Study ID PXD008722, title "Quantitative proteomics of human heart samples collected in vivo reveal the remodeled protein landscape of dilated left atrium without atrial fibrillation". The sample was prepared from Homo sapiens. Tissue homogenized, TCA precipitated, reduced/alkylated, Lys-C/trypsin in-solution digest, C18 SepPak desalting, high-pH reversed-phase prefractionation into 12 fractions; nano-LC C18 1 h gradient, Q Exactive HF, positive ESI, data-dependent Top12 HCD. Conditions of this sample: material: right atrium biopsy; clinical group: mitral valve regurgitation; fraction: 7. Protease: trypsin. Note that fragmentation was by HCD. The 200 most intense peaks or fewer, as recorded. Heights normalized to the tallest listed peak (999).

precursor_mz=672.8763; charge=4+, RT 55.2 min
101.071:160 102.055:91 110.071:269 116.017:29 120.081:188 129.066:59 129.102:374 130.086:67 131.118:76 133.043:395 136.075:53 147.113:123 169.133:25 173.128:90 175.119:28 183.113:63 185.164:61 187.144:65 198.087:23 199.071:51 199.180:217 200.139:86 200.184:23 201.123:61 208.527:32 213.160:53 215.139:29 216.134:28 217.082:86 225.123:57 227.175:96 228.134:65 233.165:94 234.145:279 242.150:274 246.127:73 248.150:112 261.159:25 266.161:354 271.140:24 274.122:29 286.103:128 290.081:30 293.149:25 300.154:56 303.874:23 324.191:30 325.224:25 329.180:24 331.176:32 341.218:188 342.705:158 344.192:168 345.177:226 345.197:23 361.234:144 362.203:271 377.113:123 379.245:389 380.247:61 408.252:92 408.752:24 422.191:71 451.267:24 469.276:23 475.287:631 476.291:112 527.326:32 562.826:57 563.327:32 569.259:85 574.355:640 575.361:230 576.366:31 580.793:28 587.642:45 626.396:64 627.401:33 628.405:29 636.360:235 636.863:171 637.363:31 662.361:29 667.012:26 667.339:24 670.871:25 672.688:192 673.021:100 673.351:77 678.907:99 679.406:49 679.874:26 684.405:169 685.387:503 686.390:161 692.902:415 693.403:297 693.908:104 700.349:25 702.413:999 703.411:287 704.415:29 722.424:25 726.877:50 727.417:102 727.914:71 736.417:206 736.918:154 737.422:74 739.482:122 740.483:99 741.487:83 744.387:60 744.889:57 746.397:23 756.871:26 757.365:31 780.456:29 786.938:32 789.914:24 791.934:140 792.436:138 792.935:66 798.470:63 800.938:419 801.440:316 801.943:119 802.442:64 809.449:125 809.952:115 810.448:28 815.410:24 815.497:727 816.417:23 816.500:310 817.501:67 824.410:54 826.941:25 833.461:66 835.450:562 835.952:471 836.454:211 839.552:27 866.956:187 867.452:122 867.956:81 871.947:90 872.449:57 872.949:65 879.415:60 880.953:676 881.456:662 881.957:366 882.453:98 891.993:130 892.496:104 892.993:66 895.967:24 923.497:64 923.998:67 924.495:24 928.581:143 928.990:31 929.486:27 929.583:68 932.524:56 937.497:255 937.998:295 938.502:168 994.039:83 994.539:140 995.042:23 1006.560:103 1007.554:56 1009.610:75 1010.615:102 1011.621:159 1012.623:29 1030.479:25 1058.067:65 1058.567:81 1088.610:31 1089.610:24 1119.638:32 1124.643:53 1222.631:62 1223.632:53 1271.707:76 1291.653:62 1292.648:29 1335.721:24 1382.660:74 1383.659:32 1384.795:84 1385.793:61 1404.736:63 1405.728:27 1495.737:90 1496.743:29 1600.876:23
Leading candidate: HKIP(+15.99)VKYLEFISEC(+57.02)IIQVLQSK (confidence 70%)
Peaks accounted for: 702.413: y6, 815.497: y7, 880.953: b14²⁺, 881.456: b14²⁺+i, 574.355: y5, 475.287: y4, 685.387: y6-NH3, 800.938: b13²⁺, 692.902: b11²⁺, 133.043: imm(C(cam)), 379.245: b3, 129.102: y1-H2O, 881.957: b14²⁺+2i, 266.161: b2, 801.440: b13²⁺+i, 816.500: y7+i, 693.403: b11²⁺+i, 937.998: b15²⁺+i, 703.411: y6+i, 234.145: y2, 242.150: IQ internal, 362.203: y3, 110.071: imm(H), 937.497: b15²⁺, 636.360: b10²⁺, 575.361: y5+i, 345.177: y3-NH3, 199.180: II-CO internal, 736.417: b12²⁺, 120.081: imm(F), 341.218: P(+15.99)VK internal, 636.863: b10²⁺+i, 684.405: y6-H2O, 938.502: b15²⁺+2i, 344.192: y3-H2O, 686.390: y6-NH3+i, 101.071: imm(Q), 342.705: y6-H2O²⁺, 736.918: b12²⁺+i, 361.234: b3-H2O, 928.581: y8, 994.539: b16²⁺+i, 791.934: b13-H2O²⁺, 792.436: b13-H2O²⁺+i, 147.113: y1, 377.113: SEC(+57.02) internal, 801.943: b13²⁺+2i, 248.150: b2-H2O, 476.291: y4+i, 693.908: b11²⁺+2i, 727.417: b12-H2O²⁺, 882.453: b14²⁺+3i, 227.175: II internal, 233.165: FI-CO internal, 408.252: y7²⁺, 102.055: imm(E), 173.128: IS-CO internal, 871.947: b14-H2O²⁺, 217.082: SE internal, 200.139: QV-CO internal, 1384.795: b11, 994.039: b16²⁺, 1058.567: b17²⁺+i, 1271.707: b10, 737.422: b12²⁺+2i, 246.127: C(+57.02)I-CO internal, 727.914: b12-H2O²⁺+i, 929.583: y8+i, 130.086: y1-NH3, 817.501: y7+2i, 792.935: b13-H2O²⁺+2i, 872.949: b14-H2O²⁺+2i, 228.134: QV internal, 1058.067: b17²⁺, 802.442: b13²⁺+3i, 798.470: y7-NH3, 183.113: IS-H2O internal, 201.123: IS internal, 185.164: VL-CO internal, 380.247: b3+i, 1385.793: b11+i, 872.449: b14-H2O²⁺+i, 562.826: b9²⁺, 136.075: imm(Y), 1124.643: b9, 213.160: VL internal, 199.071: SE-H2O internal, 587.642: b14³⁺, 563.327: b9²⁺+i, 1088.610: y9, 576.366: y5+2i, 637.363: b10²⁺+2i, 928.990: b15-NH3²⁺, 290.081: EC(+57.02) internal, 704.415: y6+2i, 274.122: C(+57.02)I internal, 216.134: y2-H2O, 929.486: b15-NH3²⁺+i, 261.159: FI internal, 408.752: y7²⁺+i, 1089.610: y9+i, 329.180: LQS internal, 200.184: II-CO internal+i, 469.276: QVLQ internal, 1600.876: b13, 345.197: y3-H2O+i, 995.042: b16²⁺+2i